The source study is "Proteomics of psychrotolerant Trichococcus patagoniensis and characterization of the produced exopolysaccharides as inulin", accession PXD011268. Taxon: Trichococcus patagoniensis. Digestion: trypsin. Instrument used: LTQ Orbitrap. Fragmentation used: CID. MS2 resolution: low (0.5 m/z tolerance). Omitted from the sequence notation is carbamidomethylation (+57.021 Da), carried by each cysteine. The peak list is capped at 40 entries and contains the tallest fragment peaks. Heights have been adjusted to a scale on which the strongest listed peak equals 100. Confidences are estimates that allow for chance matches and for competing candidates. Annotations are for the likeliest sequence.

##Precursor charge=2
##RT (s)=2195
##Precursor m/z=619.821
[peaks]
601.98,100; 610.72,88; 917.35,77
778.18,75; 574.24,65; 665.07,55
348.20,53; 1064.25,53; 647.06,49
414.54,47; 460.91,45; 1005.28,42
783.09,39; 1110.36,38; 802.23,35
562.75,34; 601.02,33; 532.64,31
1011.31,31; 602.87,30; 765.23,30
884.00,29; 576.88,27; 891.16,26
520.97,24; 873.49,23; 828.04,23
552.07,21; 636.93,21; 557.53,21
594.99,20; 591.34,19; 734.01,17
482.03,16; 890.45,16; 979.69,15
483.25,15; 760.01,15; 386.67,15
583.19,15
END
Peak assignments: 348.20 = y3, 460.91 = y4, 532.64 = y9(2+), 552.07 = b5, 574.24 = y5, 610.72 = p-18(2+), 647.06 = b6-18, 665.07 = b6, 778.18 = b7, 802.23 = y7, 891.16 = b8, 917.35 = y8, 1005.28 = b9, 1064.25 = y9
Proposed sequence: SSFDDILLNSK (near certain)
PTMs: none
Chemical formula: C54H87N13O20
Explained intensity: 50%
From protein: UPF0291 protein C8U37_12911 (C8U37_12911, A0A2T5I954)
Protein positions: 42-52
Precursor neutral mass: 1237.627 Da
Order not shown by the fragments: S10-K11